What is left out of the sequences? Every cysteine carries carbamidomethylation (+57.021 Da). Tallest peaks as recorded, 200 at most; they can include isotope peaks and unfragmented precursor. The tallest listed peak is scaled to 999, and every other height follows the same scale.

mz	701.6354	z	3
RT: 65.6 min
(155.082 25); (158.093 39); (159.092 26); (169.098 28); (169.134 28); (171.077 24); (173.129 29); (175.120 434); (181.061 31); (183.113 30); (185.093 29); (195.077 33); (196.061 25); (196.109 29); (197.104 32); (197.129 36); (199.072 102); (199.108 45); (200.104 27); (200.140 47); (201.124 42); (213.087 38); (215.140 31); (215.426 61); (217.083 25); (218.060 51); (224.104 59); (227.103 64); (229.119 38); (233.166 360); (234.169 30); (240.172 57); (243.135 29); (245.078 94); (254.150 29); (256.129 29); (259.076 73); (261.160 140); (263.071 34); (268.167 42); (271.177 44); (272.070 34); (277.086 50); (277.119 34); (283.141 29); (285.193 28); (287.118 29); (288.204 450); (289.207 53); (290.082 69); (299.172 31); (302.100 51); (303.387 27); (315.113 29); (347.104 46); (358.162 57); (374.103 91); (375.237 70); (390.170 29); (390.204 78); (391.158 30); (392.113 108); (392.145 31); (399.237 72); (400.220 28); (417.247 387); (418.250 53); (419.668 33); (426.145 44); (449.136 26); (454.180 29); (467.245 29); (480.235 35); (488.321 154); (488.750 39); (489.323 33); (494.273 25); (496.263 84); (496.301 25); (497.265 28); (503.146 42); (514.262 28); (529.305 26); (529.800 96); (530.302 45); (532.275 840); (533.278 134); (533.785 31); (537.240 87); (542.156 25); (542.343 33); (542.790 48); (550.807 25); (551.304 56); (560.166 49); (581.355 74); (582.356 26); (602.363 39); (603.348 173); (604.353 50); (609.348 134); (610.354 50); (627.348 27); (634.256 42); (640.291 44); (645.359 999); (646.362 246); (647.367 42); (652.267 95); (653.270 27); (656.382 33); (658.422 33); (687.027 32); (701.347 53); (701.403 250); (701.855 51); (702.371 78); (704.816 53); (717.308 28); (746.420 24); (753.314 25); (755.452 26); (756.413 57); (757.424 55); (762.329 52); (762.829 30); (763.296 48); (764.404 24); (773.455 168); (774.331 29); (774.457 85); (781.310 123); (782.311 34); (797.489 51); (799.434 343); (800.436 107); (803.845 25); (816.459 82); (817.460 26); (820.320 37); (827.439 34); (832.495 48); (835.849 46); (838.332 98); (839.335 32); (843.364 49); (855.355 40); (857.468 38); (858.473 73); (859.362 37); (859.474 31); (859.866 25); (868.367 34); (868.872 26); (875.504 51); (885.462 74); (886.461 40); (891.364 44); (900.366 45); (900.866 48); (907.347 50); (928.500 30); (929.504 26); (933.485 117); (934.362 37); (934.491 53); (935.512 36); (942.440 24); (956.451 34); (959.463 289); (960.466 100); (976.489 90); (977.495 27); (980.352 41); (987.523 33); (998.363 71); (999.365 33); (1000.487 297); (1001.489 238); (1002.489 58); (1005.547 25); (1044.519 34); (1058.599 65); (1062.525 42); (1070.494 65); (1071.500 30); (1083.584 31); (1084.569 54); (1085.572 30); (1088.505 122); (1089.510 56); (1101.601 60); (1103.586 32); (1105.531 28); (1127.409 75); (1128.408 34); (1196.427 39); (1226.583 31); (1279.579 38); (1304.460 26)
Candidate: FLEM[Oxidation]DEGCECK[Carbamyl]LDEIR 90%
Chemical formula: C85H135N23O33S3
Protein: Fructose-1,6-bisphosphate aldolase/phosphatase (fbp, A0A2L1C9W3)
Position in protein: 362-377
Neutral mass: 2101.884 Da
Explained peaks: 158.093 y1-NH3, 175.120 y1, 201.124 internal LD-CO, 215.140 internal LE-CO, 217.083 internal DE-CO, 218.060 internal GC, 229.119 internal LD, 233.166 a2, 234.169 a2 iso1, 243.135 internal LE, 245.078 internal DE, 259.076 internal EM[Oxidation]-H2O, 261.160 b2, 263.071 internal M[Oxidation]D, 271.177 y2-NH3, 272.070 internal CE-H2O, 277.086 internal EM[Oxidation], 285.193 internal K[Carbamyl]L, 288.204 y2, 289.207 y2 iso1, 290.082 internal CE, 302.100 internal DEG, 347.104 internal EGC, 358.162 internal LDE, 374.103 internal EM[Oxidation]D-H2O, 390.170 internal LEM[Oxidation], 390.204 b3, 392.113 internal EM[Oxidation]D, 399.237 y3-H2O, 400.220 y3-NH3, 417.247 y3, 418.250 y3 iso1, 449.136 internal M[Oxidation]DEG, 480.235 y7-NH3²⁺, 488.750 y7²⁺, 514.262 y4-H2O, 532.275 y4, 533.278 y4 iso1, 537.240 b4, 627.348 y5-H2O, 634.256 b5-H2O, 645.359 y5, 646.362 y5 iso1, 647.367 y5 iso2, 652.267 b5, 653.270 b5 iso1, 717.308 y11-H2O²⁺, 753.314 a6, 763.296 b6-H2O, 774.331 b7-CH4SO, 781.310 b6, 782.311 b6 iso1, 799.434 y6-NH3, 800.436 y6-NH3 iso1, 816.459 y6, 817.460 y6 iso1, 820.320 b7-H2O, 838.332 b7, 839.335 b7 iso1, 934.362 b8-CH4SO, 959.463 y7-NH3, 960.466 y7-NH3 iso1, 976.489 y7, 977.495 y7 iso1, 980.352 b8-H2O, 998.363 b8, 999.365 b8 iso1, 1088.505 y8-NH3, 1089.510 y8-NH3 iso1, 1105.531 y8, 1127.409 b9, 1128.408 b9 iso1

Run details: organism=Methanococcus maripaludis. The sample: strain: JJ (DSM 2067); genome: CP026606; material: cells; medium: McSe medium. Enzyme used for proteolysis: trypsin. The fragmentation method was HCD, and the measurements were made on Q Exactive.